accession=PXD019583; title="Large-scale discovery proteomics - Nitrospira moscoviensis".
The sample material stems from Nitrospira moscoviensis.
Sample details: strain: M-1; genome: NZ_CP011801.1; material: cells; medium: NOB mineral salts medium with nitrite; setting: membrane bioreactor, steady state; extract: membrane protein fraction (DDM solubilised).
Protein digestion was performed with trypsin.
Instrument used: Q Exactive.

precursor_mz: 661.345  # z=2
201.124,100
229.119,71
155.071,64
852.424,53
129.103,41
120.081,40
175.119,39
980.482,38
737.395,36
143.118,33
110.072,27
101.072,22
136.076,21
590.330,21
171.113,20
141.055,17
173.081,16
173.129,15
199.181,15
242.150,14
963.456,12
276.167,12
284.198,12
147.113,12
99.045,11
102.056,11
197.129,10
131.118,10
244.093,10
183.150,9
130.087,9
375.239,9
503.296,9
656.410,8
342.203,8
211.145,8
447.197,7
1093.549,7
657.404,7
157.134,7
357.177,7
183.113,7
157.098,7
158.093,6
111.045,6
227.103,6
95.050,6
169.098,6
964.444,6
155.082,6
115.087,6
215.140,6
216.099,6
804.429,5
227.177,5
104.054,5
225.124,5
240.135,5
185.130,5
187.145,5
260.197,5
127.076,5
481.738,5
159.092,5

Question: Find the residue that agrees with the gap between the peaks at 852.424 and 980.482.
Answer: The gap equals 128.058 and corresponds to glutamine (Q), which has a residue mass of 128.059.

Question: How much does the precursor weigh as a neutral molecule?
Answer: 1320.675 Da [(m/z − 1.00728) × 2].

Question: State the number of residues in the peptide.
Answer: Number of residues: 11.

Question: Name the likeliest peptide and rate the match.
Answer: DLLQDFSQVTR
ID confidence: very high

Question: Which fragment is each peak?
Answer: 201.124 is a2, 229.119 is b2, 852.424 is y7, 120.081 is immonium F, 175.119 is y1, 980.482 is y8, 737.395 is y6, 101.072 is immonium Q, 590.330 is y5, 199.181 is internal-LL-28, 242.150 is internal-LQ, 963.456 is y8-17, 276.167 is y2, 244.093 is internal-QD, 375.239 is y3, 503.296 is y4, 342.203 is b3, 357.177 is internal-LQD, 158.093 is y1-17, 216.099 is internal-SQ, 227.177 is internal-LL, 481.738 is y8-18^2+

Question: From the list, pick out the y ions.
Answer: y1, y2, y3, y4, y5, y6, y7 and y8.

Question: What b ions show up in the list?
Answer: b2 and b3.